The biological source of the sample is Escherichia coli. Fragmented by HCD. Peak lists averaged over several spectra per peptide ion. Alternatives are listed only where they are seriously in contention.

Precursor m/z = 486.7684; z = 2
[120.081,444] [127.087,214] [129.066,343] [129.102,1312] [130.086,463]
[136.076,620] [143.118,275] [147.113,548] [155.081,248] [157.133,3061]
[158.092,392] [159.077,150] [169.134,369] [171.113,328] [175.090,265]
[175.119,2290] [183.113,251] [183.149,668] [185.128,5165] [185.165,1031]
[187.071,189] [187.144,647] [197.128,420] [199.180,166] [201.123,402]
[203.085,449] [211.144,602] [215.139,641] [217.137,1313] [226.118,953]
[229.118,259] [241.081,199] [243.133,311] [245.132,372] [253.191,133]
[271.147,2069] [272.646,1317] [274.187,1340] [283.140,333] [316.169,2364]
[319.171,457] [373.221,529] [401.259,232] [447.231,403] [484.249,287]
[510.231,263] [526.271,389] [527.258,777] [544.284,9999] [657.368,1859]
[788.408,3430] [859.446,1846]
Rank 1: IAMLPQGSR
Est. probability: 99%
Molecular formula: C41H73N13O12S
Theoretical neutral mass: 971.5222 Da
Share of listed intensity explained: 72%
Backbone bonds with an ion: 7 of 8
Assignments:
ion	m/z
a2	157.133
y1-NH3	158.092
int AM-CO	175.090
y1	175.119
int LP-CO	183.149
b2	185.128
int AM	203.085
int LP	211.144
int ML-CO	217.137
int PQ	226.118
int ML	245.132
y5++	272.646
int PQG	283.140
b3	316.169
y3	319.171
y4	447.231
y5-H2O	526.271
y5-NH3	527.258
y5	544.284
y6	657.368
y7	788.408
y8	859.446